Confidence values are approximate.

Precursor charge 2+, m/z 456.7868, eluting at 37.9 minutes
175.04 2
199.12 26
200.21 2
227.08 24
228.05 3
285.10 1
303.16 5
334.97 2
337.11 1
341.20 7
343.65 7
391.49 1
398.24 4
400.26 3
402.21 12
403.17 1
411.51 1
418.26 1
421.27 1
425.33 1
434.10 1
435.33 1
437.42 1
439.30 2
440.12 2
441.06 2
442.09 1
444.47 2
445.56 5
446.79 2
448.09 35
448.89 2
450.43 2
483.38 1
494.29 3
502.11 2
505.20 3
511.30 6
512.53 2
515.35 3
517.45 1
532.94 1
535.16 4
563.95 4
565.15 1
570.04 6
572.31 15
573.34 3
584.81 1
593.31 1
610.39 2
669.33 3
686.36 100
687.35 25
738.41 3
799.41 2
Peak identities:
175.04  y1 +R
303.16  y2 +Q
402.21  y3 +V
515.35  y4 +L
572.31  y5 +G
686.36  y6 +N
343.65  y6++
400.26  y7++ +I
227.08  b2 +LI
341.20  b3 +N
398.24  b4 +G
511.30  b5 +L
610.39  b6 +V
738.41  b7 +Q
669.33  y6-NH3
494.29  b5-NH3
199.12  a2
448.09  parent-H2O++
403.17  y3 isotope
573.34  y5 isotope
687.35  y6 isotope
Top hit: LINGLVQR
Assignment confidence: 99%
Modified residues: none; Share of listed intensity explained: 81%; Bonds covered: 7 of 7

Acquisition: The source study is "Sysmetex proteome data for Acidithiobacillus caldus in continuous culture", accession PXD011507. Material from Acidithiobacillus caldus was analysed. The protease used was trypsin. Spectra from LTQ Orbitrap Elite, fragmentation method CID. MS2 resolution: low (0.5 m/z tolerance).